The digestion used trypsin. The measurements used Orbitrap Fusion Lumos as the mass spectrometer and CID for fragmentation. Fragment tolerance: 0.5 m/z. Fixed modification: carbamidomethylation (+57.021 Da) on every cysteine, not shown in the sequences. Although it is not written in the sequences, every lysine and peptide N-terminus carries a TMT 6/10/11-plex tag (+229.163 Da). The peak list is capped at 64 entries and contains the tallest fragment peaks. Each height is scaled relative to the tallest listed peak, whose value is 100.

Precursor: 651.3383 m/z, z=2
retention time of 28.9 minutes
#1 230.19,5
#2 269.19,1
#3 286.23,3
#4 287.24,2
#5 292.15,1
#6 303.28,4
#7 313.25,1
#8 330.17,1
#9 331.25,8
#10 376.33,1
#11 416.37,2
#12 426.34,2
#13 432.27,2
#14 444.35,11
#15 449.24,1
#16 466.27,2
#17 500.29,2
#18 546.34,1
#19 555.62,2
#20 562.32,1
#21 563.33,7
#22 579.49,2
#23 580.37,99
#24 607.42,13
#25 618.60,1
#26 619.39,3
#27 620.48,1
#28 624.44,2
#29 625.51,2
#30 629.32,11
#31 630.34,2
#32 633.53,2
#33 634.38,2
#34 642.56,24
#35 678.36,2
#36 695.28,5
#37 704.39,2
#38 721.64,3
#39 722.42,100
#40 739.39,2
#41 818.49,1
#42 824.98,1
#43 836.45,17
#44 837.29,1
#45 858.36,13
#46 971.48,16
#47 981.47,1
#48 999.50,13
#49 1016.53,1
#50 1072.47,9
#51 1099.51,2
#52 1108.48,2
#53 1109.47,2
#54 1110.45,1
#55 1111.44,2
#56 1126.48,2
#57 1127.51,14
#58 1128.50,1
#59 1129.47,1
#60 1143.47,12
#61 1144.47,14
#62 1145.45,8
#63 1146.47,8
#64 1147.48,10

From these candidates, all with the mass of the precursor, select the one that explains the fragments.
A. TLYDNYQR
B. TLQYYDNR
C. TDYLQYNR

Candidate A. For the b and y ions, the match counts are 13 for A, 5 for B and 5 for C.

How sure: very high
Interpreted peaks: y3 = 466.27 | y4 = 580.37 | y5 = 695.28 | y6 = 858.36 | y7 = 971.48 | b1 = 331.25 | b2 = 444.35 | b3 = 607.42 | b4 = 722.42 | b5 = 836.45 | b6 = 999.50 | b7 = 1127.51 | y2-NH3 = 286.23 | y4-NH3 = 563.33 | y5-NH3 = 678.36 | a2 = 416.37 | a3 = 579.49 | a7 = 1099.51 | precursor-H2O^2 = 642.56 | b5 iso1 = 837.29 | b7 iso1 = 1128.50